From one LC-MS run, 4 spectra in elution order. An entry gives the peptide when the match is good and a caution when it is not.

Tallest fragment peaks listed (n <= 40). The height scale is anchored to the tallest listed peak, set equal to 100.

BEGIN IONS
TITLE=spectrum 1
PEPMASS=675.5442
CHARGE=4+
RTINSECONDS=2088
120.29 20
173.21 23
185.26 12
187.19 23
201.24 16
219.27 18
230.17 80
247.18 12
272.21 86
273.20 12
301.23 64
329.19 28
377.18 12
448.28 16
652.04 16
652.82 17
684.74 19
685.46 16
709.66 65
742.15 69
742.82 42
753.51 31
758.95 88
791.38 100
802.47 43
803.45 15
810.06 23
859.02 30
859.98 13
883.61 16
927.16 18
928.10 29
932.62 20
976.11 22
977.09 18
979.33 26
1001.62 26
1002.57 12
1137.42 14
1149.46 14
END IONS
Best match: GGDVFGDTSFLSNHGGSSGSTHRS(+79.97)PR (prob. 0.60) / GGDVFGDTSFLSNHGGS(+79.97)SGSTHRSPR (prob. 0.10) / GGDVFGDTSFLSNHGGSS(+79.97)GSTHRSPR (prob. 0.10)
Assigned peaks for the first candidate: 120.29: F immonium, 230.17: b3, 272.21: y2, 301.23: a4, 329.19: b4, 448.28: a5, 652.82: y13-98^2, 684.74: y19^3, 742.15: y21^3, 753.51: y15-98^2, 758.95: y14^2, 791.38: y22^3, 802.47: y15^2, 859.02: y16^2, 883.61: y17-98^2, 927.16: y18-98^2, 932.62: y17^2

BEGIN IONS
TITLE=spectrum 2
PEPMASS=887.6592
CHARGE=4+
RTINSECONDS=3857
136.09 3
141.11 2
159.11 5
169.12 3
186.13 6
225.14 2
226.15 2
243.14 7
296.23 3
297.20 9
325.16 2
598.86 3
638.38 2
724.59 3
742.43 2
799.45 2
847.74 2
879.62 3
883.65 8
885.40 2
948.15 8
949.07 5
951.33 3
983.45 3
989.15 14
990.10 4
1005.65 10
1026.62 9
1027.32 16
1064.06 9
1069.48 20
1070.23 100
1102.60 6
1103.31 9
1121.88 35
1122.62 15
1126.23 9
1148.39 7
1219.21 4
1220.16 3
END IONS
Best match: ANGVEINREQWIQDAEECD[-18.0106]RAGSVATCQAVM[+15.9949]R (prob. 0.10) / ANGVEINREQWIQDAEECDRAGS[-18.0106]VATCQAVM[+15.9949]R (prob. 0.10) / ANGVEINREQWIQDAEECDRAGSVAT[-18.0106]CQAVM[+15.9949]R (prob. 0.10) / ANGVEINREQWIQDAEE[-18.0106]CDRAGSVATCQAVM[+15.9949]R (prob. 0.10)
Assigned peaks for the first candidate: 159.11: W immonium, 169.12: b2-17, 186.13: b2, 225.14: b3-18, 226.15: b3-17, 243.14: b3, 325.16: b4-17, 948.15: y18^2, 989.15: y26^3, 1005.65: y19^2, 1026.62: y27^3, 1069.48: y20^2, 1102.60: y29^3, 1121.88: y30^3, 1126.23: y21^2, 1219.21: y22^2

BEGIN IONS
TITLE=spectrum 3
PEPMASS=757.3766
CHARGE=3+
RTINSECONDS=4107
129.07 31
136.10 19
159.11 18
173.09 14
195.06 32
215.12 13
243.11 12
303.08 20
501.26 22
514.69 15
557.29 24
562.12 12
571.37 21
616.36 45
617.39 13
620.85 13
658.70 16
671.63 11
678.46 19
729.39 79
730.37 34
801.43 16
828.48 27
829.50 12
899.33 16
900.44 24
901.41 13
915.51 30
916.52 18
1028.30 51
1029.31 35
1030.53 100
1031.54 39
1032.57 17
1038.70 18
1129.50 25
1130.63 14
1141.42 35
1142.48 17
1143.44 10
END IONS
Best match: no reliable match

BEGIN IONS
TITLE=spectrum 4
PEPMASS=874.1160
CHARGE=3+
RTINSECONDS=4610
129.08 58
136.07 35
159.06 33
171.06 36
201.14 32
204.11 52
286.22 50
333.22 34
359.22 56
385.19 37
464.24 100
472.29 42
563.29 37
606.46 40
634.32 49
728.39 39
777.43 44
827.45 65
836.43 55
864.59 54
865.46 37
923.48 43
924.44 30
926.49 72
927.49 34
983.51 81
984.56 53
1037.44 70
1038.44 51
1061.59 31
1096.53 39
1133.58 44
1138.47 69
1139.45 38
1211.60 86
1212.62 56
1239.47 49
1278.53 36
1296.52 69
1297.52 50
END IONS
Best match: ASEAIKGAVVGIDLGTTNSCVAVMEGK (prob. 0.90)
From protein: Stress-70 protein, mitochondrial (HSPA9, P38646) | Residues: 47-73 | Organism: Homo sapiens
Assigned peaks: 129.08: y1-18, 159.06: b2, 204.11: y2, 333.22: y3, 359.22: b4, 464.24: y4, 472.29: b5, 563.29: y5, 606.46: b13^2, 634.32: y6, 728.39: b8, 827.45: b9, 836.43: y8, 923.48: y9, 924.44: y9 isotope, 926.49: b10, 927.49: b10 isotope, 983.51: b11, 984.56: b11 isotope, 1037.44: y10, 1038.44: y10 isotope, 1096.53: b12, 1138.47: y11, 1139.45: y11 isotope, 1211.60: b13, 1212.62: b13 isotope, 1239.47: y12, 1296.52: y13, 1297.52: y13 isotope

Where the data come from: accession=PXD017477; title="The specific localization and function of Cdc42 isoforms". Organism of origin: Homo sapiens. GFP-Trap pull-down from transfected HEK cell lysates, on-bead trypsin/LysC digestion, C18 StageTip desalting; nanoLC C18 50 cm, 100 min gradient, Orbitrap Fusion with HCD and ion-trap MS/MS; Sequest HT/Proteome Discoverer search results (.msf). Recorded for this sample: strain: HEK; material: cell lysate; extract: GFP-Trap immunoprecipitation, on-bead trypsin/LysC digest; time: 2 days after transfection. Cleavage enzyme: trypsin. Fragment spectra were generated by HCD and measured on Orbitrap Fusion. Fragment m/z values are accurate only to about 0.5.